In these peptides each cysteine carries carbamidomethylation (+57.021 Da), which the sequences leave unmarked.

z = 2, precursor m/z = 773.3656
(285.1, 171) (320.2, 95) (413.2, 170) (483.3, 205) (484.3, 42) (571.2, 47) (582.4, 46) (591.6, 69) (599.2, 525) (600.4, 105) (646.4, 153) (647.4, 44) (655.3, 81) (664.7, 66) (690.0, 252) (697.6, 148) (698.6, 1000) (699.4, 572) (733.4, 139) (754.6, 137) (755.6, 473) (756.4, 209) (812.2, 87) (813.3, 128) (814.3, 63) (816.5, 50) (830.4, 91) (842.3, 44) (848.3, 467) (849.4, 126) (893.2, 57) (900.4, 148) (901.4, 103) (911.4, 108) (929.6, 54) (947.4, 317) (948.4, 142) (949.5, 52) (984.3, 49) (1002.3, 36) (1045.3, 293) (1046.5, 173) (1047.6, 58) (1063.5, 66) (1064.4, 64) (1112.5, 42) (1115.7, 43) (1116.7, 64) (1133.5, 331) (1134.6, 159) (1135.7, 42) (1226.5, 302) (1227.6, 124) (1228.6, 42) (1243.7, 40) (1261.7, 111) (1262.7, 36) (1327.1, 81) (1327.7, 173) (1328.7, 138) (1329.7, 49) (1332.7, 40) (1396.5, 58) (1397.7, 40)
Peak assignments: 320.2 [y3], 483.3 [y4], 646.4 [y5], 733.4 [y6], 848.3 [y7], 947.4 [y8], 1133.5 [y9], 1261.7 [y10], 1332.7 [y11], 285.1 [b3], 413.2 [b4], 599.2 [b5], 813.3 [b7], 900.4 [b8], 1063.5 [b9], 1226.5 [b10], 1327.7 [b11], 830.4 [y7-H2O], 1243.7 [y10-H2O], 582.4 [b5-NH3], 1396.5 [b12-H2O], 571.2 [a5], 484.3 [y4+i], 600.4 [b5+i], 647.4 [y5+i], 814.3 [b7+i], 849.4 [y7+i], 901.4 [b8+i], 948.4 [y8+i], 1134.6 [y9+i], 1227.6 [b10+i], 1262.7 [y10+i], 1328.7 [b11+i]
Top hit: [+43.0058]-GLAQWVDSYYTSL
Probability: 90%
Mods: carbamylation on the N-terminus
Mass error: +1.2 ppm
Cleavages seen: 10 of 12
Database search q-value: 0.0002
Protein match: A-kinase anchor protein 1, mitochondrial (AKAP1, Q92667)
Organism: Homo sapiens
Precursor neutral mass: 1544.717 Da

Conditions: Species listed for the study: Homo sapiens and Mus musculus. The study asks how polyglutamine-expanded huntingtin disrupts translation, leading to ribosome pausing, collisions and eIF5A depletion in Huntington's disease models. Proteomics was done on isolated polysomes, including RNase-digested polysomes, and on detergent-resistant aggregate fractions from HD mouse brain and cultured cells. Polysome or detergent-resistant aggregate proteins precipitated with methanol-chloroform, reduced, alkylated and trypsin digested in urea. Peptides were separated by nanoLC on a C18 EASY-Spray column and analysed by data-dependent MS/MS on a Q Exactive Plus or Orbitrap Elite. Recorded for this sample: method: CID, ion trap MS/MS peak list (MaxQuant). Protease for the digest: trypsin. Fragment tolerance: 0.5 m/z.